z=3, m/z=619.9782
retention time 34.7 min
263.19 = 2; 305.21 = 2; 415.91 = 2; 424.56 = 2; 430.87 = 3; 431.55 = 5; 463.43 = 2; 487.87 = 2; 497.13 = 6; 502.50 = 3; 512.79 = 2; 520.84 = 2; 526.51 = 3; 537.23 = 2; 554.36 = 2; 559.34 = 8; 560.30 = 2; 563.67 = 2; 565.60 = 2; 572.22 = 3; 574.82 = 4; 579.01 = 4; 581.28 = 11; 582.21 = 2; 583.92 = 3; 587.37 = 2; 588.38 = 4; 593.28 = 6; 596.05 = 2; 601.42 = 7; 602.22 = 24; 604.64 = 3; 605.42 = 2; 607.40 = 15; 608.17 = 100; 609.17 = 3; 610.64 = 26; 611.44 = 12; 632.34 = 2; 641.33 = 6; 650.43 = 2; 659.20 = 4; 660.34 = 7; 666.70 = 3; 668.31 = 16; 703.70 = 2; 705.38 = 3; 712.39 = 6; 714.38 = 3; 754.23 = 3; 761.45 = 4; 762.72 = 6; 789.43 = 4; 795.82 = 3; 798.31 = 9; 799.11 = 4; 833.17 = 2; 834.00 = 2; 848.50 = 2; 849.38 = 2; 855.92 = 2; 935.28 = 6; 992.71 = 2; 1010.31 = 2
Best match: FDATC(+57.02)K(+6.02)PLASTTQYSR(+6.02)
Conf.: 0.99
Precursor mass error: -0.1 ppm
Explained intensity: 10%
Bonds covered: 5 of 15
Precursor neutral mass: 1856.913 Da
Order not fixed by the main ion series: F1-A9, Y14-R16
Matched peaks: 559.34 y4; 660.34 y5; 761.45 y6; 848.50 y7; 650.43 b12++; 714.38 b13++; 798.31 y14++ or a7; 560.30 y4 iso1

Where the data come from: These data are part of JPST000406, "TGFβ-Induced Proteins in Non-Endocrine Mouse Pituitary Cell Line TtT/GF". Sample from Mus musculus. Recorded for this sample: strain: TtT/GF; material: cultured cells; silac mix: vehicle (light) and TGFβ (heavy); fraction: fraction 22. Enzyme used for proteolysis: trypsin. The instrument used was LTQ Orbitrap. Fragment m/z values are accurate only to about 0.5.